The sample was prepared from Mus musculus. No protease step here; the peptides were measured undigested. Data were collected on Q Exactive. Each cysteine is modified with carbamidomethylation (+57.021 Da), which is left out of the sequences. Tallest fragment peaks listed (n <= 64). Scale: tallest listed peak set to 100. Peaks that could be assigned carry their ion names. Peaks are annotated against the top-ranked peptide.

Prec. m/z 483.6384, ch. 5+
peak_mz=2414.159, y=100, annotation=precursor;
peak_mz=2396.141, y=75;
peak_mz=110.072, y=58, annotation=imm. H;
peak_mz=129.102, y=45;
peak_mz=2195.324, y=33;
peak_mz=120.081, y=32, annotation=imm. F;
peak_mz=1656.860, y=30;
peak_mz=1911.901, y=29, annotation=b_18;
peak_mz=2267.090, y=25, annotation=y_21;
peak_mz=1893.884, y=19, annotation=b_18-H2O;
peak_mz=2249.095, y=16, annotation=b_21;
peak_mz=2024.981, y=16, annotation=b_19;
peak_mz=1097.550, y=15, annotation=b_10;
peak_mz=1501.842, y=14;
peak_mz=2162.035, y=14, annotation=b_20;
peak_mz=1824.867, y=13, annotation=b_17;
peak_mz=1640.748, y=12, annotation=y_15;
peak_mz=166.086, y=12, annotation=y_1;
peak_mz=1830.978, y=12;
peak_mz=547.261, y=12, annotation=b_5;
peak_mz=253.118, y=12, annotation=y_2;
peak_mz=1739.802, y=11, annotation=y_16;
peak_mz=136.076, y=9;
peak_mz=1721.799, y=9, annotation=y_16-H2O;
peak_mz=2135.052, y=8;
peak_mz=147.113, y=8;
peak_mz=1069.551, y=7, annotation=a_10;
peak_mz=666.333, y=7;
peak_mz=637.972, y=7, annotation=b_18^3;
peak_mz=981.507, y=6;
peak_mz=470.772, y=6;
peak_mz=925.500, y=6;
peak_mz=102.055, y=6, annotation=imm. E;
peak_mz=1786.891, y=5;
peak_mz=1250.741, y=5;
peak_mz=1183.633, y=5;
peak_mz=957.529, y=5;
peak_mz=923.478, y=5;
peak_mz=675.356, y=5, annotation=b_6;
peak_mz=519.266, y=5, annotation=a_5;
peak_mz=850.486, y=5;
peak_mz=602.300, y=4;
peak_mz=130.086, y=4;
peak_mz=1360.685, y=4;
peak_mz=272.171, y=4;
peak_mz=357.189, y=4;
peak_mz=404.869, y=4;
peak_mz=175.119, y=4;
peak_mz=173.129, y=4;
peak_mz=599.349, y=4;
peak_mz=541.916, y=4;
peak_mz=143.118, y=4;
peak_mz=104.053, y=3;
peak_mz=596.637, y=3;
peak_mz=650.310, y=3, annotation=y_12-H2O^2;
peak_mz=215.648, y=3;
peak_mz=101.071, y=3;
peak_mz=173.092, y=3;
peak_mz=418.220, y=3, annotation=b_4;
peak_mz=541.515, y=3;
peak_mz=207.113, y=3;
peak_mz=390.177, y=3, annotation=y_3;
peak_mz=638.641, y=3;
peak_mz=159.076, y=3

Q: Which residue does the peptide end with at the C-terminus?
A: Phenylalanine (F).

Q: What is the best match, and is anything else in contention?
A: FRGGEKVGEHNGGRDLDSLHSF
Conf.: 0.99